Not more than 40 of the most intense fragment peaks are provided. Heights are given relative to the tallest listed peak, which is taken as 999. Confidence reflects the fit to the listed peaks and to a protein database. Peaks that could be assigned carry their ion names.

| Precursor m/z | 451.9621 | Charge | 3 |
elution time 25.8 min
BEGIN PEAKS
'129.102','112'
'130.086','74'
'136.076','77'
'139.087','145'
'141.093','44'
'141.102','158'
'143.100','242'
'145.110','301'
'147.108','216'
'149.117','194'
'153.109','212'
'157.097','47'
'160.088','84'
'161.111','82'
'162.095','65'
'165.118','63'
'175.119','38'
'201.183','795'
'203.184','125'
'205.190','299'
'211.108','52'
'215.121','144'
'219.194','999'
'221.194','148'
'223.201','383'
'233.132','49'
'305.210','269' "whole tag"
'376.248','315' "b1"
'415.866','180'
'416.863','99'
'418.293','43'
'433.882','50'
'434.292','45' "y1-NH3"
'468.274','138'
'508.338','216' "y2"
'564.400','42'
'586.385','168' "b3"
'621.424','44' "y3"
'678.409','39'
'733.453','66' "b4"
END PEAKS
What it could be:
1. [iTRAQ8plex]-APLFLGK[iTRAQ8plex]	0.90
Mods: an iTRAQ 8-plex tag on the N-terminus and an iTRAQ 8-plex tag on K7
Chemical formula: C51[13C]14H108N14[15N]2O14
Precursor mass error: +0.3 ppm
Backbone bonds with an ion: 4 of 6
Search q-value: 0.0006
Source protein: Heterogeneous nuclear ribonucleoprotein U (A0A3Q1FF33)
Taxon: Acanthochromis polyacanthus
Observed mass: 1352.864 Da
Order not fixed by the main ion series: P2-L3, G6-K7

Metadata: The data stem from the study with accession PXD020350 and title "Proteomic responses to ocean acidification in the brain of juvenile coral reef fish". Sample from Acanthochromis polyacanthus. The sample: material: whole brain; time: juvenile, 5 weeks old; extract: protein, tryptic peptides, SCX fractionated; mixed channels: control and elevated CO2 (short-term, long-term, inter-generational) for sensitive and tolerant parental phenotypes. Digestion was done with trypsin. Instrument for these spectra: Q Exactive HF.